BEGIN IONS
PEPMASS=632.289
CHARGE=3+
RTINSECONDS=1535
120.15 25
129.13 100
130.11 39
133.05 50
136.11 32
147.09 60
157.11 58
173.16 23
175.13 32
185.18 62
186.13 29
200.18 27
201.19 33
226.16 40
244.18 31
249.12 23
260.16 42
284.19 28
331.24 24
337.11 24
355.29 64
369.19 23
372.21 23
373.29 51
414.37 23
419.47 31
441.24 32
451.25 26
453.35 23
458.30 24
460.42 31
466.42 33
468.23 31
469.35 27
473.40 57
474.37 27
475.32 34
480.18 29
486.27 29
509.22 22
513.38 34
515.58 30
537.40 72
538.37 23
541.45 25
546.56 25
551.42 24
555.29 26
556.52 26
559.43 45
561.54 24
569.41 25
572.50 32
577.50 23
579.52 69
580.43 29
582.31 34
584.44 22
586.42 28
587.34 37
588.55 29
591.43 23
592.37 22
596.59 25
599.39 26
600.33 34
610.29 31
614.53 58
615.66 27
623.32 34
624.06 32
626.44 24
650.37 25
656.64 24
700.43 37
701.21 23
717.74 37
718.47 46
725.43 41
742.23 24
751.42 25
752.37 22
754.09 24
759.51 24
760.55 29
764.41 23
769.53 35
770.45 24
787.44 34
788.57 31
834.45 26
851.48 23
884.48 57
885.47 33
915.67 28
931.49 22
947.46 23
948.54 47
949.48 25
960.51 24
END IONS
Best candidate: QHGYLTSC(+57.02)PSNLGTGM(+15.99)R [99%]
Modifications: carbamidomethylation on C8 and oxidation on M16; Calculated monoisotopic mass: 1893.8462 Da; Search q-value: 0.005; Source protein: Arginine kinase (A0A913WVJ4); Protein positions: 268-284; Organism: Exaiptasia diaphana; Residues the ladder does not order: Q1-Y4, S7-C8, T14-M16
Annotation: Y immonium at 136.11, y1 at 175.13, b2-NH3 at 249.12, y4 at 480.18, b4 at 486.27, y5 at 537.40, y5 13C at 538.37, b5 at 599.39, b11++ at 623.32, precursor-H2O+++ at 626.44, y6 at 650.37, b6 at 700.43, y7 at 764.41, b7 or b15++ at 787.44, y8 at 851.48, b8 at 947.46, y9 at 948.54, y9 13C at 949.48

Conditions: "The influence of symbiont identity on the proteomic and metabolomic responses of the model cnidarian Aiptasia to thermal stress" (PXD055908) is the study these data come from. The biological source of the sample is Exaiptasia diaphana. The sample: material: host tissue fraction (symbionts removed). Proteolysis: trypsin. Instrument and fragmentation method: Orbitrap Fusion Lumos, HCD. Fragment tolerance: 0.5 m/z.